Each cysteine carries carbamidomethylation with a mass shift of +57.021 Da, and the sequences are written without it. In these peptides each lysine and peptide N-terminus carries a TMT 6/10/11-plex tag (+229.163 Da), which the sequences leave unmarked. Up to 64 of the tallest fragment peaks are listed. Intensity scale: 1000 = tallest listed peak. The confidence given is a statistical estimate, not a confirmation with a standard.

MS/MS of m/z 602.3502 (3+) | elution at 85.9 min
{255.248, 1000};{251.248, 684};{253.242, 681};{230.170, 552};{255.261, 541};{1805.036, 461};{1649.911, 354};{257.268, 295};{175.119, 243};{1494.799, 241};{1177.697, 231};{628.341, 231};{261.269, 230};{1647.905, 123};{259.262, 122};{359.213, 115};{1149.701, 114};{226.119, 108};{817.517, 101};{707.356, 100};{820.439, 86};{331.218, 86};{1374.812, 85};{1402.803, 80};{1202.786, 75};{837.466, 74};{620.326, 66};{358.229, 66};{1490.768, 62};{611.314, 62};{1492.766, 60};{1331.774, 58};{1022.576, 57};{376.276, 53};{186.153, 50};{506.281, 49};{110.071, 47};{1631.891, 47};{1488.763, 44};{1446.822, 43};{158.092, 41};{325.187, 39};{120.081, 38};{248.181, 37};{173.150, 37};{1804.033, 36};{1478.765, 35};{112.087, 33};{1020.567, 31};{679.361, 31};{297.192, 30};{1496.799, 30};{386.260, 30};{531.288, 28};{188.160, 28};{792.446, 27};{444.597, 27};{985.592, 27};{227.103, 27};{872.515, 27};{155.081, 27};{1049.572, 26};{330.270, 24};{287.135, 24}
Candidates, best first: {"EFNSLKPGAVER": "99%"}
Molecular formula: C75[13C]8H135N19[15N]2O23 | Precursor mass error: +2.2 ppm | Bonds covered: 10 of 11 | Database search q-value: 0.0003 | From protein: APOBEC1 complementation factor (A0A3Q2CSH6) | Protein's organism: Cyprinodon variegatus | Order not shown by the fragments: V10-E11
Ions assigned: y1 +R (175.119); y5 (531.288); y6 +P (628.341); y7 +K (985.592); y11 (1446.822); b1 +E (359.213); b2 +F (506.281); b3 +N (620.326); b4 +S (707.356); b5 +L (820.439); b6 +K (1177.697); b8 +PG (1331.774); b9 +A (1402.803); y1-NH3 (158.092); y2-NH3 (287.135); y6-NH3 (611.314); a1 (331.218); a4 (679.361); a5 (792.446); a6 (1149.701); a9 (1374.812); precursor (1805.036); immonium R-NH3 (112.087); immonium F (120.081); tag ion (230.170)

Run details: Taxonomy: Cyprinodon variegatus. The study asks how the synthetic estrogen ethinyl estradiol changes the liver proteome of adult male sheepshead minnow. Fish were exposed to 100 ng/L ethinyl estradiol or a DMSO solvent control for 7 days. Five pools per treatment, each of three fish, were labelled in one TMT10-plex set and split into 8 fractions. Experimental condition: run type: fraction series; material: liver; sex: male; TMT mix: 5 ethinyl estradiol 100 ng/L pools and 5 solvent control (DMSO) pools; time: 7 days exposure. Proteolytic enzyme: trypsin. Source instrument: LTQ Orbitrap Elite.